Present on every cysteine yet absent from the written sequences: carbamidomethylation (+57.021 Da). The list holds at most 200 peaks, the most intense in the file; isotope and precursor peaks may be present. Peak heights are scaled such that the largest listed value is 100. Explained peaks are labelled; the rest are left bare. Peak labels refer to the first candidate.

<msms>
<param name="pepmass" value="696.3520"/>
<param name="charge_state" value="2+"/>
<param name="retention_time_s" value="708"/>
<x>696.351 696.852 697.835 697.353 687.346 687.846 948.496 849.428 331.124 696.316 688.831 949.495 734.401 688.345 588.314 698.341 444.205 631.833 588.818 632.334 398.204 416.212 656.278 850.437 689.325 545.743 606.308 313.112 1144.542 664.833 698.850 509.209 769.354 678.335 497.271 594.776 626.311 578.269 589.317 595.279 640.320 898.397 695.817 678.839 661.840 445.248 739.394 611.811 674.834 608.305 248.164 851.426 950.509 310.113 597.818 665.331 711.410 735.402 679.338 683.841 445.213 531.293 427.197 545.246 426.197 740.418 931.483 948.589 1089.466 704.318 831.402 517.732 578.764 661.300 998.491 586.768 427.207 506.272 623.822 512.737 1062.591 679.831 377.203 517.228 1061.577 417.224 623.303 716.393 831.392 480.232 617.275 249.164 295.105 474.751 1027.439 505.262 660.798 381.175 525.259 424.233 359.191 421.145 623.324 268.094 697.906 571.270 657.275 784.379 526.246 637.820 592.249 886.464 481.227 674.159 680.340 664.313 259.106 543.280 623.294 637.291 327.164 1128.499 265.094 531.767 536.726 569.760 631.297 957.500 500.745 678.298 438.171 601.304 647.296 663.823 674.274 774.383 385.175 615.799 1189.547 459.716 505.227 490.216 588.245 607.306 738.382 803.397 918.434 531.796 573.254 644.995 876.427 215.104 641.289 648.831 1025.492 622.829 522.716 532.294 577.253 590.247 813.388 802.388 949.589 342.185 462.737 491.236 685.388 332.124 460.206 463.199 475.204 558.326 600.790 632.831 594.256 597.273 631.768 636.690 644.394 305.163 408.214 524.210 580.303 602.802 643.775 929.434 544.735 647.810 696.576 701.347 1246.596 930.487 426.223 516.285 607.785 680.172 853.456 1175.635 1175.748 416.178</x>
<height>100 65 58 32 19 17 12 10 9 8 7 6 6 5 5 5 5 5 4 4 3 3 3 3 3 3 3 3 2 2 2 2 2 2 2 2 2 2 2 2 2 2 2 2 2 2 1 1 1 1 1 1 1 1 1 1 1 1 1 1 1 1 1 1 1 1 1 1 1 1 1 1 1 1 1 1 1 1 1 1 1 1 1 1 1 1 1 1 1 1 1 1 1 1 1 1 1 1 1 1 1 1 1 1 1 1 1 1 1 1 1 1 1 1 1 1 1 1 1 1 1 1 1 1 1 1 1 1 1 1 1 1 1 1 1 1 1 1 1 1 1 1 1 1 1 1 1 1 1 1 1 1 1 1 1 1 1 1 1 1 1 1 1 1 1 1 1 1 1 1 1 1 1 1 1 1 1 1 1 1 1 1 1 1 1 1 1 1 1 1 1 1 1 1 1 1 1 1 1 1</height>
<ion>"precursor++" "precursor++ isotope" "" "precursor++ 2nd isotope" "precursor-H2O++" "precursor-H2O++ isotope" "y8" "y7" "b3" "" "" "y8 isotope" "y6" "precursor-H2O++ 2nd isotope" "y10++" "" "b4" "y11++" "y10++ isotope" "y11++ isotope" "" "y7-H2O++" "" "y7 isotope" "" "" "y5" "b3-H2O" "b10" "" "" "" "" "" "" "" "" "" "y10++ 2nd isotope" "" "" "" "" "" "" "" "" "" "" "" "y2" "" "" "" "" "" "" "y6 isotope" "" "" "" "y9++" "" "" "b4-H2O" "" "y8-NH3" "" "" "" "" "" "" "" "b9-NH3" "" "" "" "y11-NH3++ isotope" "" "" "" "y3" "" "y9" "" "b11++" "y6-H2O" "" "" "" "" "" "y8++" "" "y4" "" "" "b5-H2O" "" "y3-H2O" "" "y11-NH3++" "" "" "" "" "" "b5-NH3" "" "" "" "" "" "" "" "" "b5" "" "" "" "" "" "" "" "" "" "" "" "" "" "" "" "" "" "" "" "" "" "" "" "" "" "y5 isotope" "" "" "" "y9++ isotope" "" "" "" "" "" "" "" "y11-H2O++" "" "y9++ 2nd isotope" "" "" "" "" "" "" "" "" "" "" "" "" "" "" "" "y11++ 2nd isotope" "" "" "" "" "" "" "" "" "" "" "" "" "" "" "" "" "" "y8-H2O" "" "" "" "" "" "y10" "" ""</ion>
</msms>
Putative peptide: ESNIVDKTQETK (confident)
Modified residues: none
Chemical formula: C57H98N16O24
Calculated mass: 1390.6940 Da
Error: -3.3 ppm
Bonds covered: 11 of 11
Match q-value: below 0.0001
Observed mass: 1390.689 Da

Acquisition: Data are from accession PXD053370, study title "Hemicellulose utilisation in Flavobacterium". Sample organism: Flavobacterium sp. F52. Experimental condition: strain: DSM2064 (UW101); material: whole cells; medium: minimal A medium with xyloglucan. Protease for the digest: trypsin. Measured on Orbitrap Fusion.